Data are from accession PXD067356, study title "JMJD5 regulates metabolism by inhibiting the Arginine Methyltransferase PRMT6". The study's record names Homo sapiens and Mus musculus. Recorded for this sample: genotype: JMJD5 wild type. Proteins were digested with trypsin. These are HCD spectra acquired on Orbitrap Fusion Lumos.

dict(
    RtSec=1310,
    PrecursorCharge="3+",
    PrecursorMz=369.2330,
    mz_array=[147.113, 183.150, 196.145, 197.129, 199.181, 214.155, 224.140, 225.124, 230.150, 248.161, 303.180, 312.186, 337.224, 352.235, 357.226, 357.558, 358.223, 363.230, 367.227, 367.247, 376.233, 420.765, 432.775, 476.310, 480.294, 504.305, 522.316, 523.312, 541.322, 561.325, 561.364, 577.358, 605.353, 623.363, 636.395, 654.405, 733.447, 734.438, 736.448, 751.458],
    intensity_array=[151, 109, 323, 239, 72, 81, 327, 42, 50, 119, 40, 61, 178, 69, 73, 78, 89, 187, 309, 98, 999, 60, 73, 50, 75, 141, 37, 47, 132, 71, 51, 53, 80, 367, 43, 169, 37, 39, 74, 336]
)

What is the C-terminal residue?
K (lysine).

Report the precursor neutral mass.
1104.677 Da = 3 × (m/z − 1.00728).

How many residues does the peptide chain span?
Length: 9 residues.

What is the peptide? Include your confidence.
QLIPIRHTK
ID confidence: very high, 99%

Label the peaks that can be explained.
y1 = 147.113; a2 = 214.155; b2-H2O = 224.140; b2-NH3 = 225.124; y2-H2O = 230.150; y2 = 248.161; b3-H2O = 337.224; b6-H2O²⁺ = 352.235; p-H2O³⁺ = 363.230; y6-H2O²⁺ = 367.227; internal-PIR = 367.247; y6²⁺ = 376.233; b7-H2O²⁺ = 420.765; y7²⁺ = 432.775; b8²⁺ = 480.294; internal-PIRH = 504.305; y4-H2O = 523.312; y4 = 541.322; internal-PIRHT = 605.353; y5-H2O = 636.395; y5 = 654.405; y6-H2O = 733.447; y6-NH3 = 734.438; y6 = 751.458

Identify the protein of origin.
Junctophilin-1 (JPH1, Q9HDC5, Homo sapiens), residues 343 to 351.